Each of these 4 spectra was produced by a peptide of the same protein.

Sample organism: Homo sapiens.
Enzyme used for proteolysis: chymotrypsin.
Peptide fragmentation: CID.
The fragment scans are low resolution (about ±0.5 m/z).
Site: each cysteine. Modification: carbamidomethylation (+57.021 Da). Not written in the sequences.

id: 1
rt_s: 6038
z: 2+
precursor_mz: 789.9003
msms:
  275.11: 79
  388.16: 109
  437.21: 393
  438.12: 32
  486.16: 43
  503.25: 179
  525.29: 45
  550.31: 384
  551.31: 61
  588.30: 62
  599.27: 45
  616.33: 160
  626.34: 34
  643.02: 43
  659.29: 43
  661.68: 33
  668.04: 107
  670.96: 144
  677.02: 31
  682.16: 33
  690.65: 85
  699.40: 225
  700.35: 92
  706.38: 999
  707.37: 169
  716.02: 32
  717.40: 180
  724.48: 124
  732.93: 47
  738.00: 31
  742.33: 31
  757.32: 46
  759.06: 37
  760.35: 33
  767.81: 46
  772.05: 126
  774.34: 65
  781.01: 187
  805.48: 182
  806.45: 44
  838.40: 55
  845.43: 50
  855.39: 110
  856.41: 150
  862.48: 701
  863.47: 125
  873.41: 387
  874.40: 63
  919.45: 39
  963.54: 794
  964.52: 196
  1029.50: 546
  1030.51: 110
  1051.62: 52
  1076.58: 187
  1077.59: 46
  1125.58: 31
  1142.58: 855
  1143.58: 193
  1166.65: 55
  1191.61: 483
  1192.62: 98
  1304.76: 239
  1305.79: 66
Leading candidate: NCIDITGVRLPTGY
Chance of being right: 0.99
Peaks accounted for:
  275.11 b2
  388.16 b3
  437.21 y4
  438.12 y4 M+1
  486.16 b4-NH3
  503.25 b4
  550.31 y5
  551.31 y5 M+1
  588.30 a5
  599.27 b5-NH3
  616.33 b5
  670.96 b12(2+)
  699.40 b6-H2O or b13(2+)
  706.38 y6
  707.37 y6 M+1
  717.40 b6
  732.93 y13(2+)
  757.32 b7-NH3
  774.34 b7
  781.01 p-H2O(2+)
  805.48 y7
  806.45 y7 M+1
  855.39 b8-H2O
  856.41 b8-NH3
  862.48 y8
  863.47 y8 M+1
  873.41 b8
  874.40 b8 M+1
  963.54 y9
  964.52 y9 M+1
  1029.50 b9
  1030.51 b9 M+1
  1076.58 y10
  1077.59 y10 M+1
  1125.58 b10-NH3
  1142.58 b10
  1143.58 b10 M+1
  1191.61 y11
  1192.62 y11 M+1
  1304.76 y12
  1305.79 y12 M+1

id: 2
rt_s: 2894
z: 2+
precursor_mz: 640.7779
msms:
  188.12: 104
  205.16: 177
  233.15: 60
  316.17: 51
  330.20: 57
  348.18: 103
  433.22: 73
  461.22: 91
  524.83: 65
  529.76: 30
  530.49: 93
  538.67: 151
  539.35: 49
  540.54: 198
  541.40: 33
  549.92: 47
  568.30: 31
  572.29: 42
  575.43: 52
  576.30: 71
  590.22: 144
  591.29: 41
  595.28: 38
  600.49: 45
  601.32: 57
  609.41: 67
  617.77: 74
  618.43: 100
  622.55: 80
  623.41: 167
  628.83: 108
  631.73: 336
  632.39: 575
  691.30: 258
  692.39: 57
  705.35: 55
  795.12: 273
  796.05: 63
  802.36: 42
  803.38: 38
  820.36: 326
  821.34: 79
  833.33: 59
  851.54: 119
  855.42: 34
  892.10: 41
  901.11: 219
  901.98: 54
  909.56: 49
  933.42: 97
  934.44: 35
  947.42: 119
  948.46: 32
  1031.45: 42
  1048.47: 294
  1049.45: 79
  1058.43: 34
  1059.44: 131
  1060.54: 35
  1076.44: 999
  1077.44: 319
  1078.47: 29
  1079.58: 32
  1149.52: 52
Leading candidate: MTDLEDKNEW
Chance of being right: 0.99
Peaks accounted for:
  188.12 y1-NH3
  205.16 y1 or a2
  233.15 b2
  316.17 y2-H2O
  330.20 b3-H2O
  348.18 b3
  433.22 a4
  461.22 b4
  524.83 y8(2+)
  538.67 b9(2+)
  572.29 b5-H2O
  575.43 y9(2+)
  576.30 y4
  590.22 b5
  591.29 b5 M+1
  631.73 p-H2O(2+)
  691.30 y5
  692.39 y5 M+1
  705.35 b6
  802.36 y6-H2O
  820.36 y6
  821.34 y6 M+1
  833.33 b7
  933.42 y7
  934.44 y7 M+1
  947.42 b8
  948.46 b8 M+1
  1031.45 y8-NH3
  1048.47 y8
  1049.45 y8 M+1
  1058.43 b9-H2O
  1059.44 b9-NH3
  1060.54 b9-NH3 M+1
  1076.44 b9
  1077.44 b9 M+1
  1149.52 y9

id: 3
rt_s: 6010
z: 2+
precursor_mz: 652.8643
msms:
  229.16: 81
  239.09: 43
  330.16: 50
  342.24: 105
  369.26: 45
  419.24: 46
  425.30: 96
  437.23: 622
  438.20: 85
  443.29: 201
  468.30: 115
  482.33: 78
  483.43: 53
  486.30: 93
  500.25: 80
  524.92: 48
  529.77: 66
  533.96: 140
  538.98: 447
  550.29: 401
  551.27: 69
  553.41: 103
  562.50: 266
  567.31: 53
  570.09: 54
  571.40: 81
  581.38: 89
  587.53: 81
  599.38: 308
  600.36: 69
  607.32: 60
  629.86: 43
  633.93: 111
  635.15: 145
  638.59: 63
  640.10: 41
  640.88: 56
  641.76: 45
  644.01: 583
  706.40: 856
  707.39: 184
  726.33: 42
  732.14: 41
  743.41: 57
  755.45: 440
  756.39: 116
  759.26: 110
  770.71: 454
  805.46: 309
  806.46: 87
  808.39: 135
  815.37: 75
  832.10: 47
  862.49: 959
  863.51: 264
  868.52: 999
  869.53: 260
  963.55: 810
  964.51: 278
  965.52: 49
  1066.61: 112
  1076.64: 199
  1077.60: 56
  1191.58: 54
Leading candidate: IDITGVRLPTGY
Chance of being right: 0.99
Peaks accounted for:
  229.16 b2
  239.09 y2
  342.24 b3
  419.24 y4-H2O
  425.30 b4-H2O
  437.23 y4
  438.20 y4 M+1
  443.29 b4
  500.25 b5
  529.77 y10-H2O(2+)
  533.96 b10(2+)
  538.98 y10(2+)
  550.29 y5
  551.27 y5 M+1
  562.50 b11(2+)
  571.40 a6
  581.38 b6-H2O
  587.53 y11-H2O(2+)
  599.38 b6
  600.36 b6 M+1
  644.01 p-H2O(2+)
  706.40 y6
  707.39 y6 M+1
  755.45 b7
  756.39 b7 M+1
  805.46 y7
  806.46 y7 M+1
  862.49 y8
  863.51 y8 M+1
  868.52 b8
  869.53 b8 M+1
  963.55 y9
  964.51 y9 M+1
  1066.61 b10
  1076.64 y10
  1077.60 y10 M+1
  1191.58 y11

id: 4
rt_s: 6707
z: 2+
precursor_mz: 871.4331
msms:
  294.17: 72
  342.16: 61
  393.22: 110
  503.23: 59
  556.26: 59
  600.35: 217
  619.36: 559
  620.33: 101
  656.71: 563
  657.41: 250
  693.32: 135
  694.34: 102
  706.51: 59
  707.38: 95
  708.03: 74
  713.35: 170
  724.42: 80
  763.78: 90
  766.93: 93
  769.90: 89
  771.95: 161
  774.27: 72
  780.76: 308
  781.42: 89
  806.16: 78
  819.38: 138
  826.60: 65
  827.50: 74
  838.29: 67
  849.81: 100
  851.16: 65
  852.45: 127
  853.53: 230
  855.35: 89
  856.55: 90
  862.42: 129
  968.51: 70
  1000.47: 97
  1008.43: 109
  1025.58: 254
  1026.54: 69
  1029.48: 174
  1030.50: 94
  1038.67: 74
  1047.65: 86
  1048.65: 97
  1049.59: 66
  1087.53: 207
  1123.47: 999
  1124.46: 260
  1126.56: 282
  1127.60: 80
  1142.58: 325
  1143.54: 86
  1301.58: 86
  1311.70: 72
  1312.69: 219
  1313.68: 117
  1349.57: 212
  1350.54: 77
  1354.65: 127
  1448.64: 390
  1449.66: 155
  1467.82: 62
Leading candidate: NCIDITGVRLPTGYY
Chance of being right: 0.99
Peaks accounted for:
  600.35 y5
  713.35 y6
  774.27 b7
  780.76 b14(2+)
  852.45 y7-NH3
  855.35 b8-H2O
  862.42 p-H2O(2+)
  968.51 y8
  1025.58 y9
  1026.54 y9 M+1
  1029.48 b9
  1030.50 b9 M+1
  1126.56 y10
  1127.60 y10 M+1
  1142.58 b10
  1143.54 b10 M+1
  1312.69 a12
  1354.65 y12
  1467.82 y13

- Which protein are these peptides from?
  Vesicular integral-membrane protein VIP36 (LMAN2, Q12907).

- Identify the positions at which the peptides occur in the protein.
  MTDLEDKNEW (227-236), NCIDITGVRLPTGY (238-251), NCIDITGVRLPTGYY (238-252), IDITGVRLPTGY (240-251).

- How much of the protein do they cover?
  A total of 25 of 356 residues (7%).